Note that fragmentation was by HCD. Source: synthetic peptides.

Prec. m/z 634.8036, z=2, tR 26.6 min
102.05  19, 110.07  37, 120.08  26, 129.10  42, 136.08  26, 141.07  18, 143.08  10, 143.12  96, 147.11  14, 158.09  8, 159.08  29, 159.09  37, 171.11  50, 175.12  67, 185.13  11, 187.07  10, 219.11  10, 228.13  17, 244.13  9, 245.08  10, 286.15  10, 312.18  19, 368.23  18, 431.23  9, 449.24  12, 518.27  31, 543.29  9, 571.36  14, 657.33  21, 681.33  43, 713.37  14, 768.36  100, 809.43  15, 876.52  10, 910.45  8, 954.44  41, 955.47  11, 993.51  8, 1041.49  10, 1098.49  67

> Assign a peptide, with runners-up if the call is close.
{"AVGSWSYSQQR": "99%"}

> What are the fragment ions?
175.12 y1+, 431.23 y3+, 518.27 y4+, 681.33 y5+, 768.36 y6+, 954.44 y7+, 1041.49 y8+, 1098.49 y9+, 171.11 b2+, 228.13 b3+, 158.09 y1-NH3+, 286.15 y2-NH3+, 143.12 a2+, 244.13 internal VGS, 136.08 immonium Y, 159.09 immonium W

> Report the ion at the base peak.
You are looking at y6+ at m/z 768.36, which corresponds to the last 6 residues (SYSQQR), charge 1+.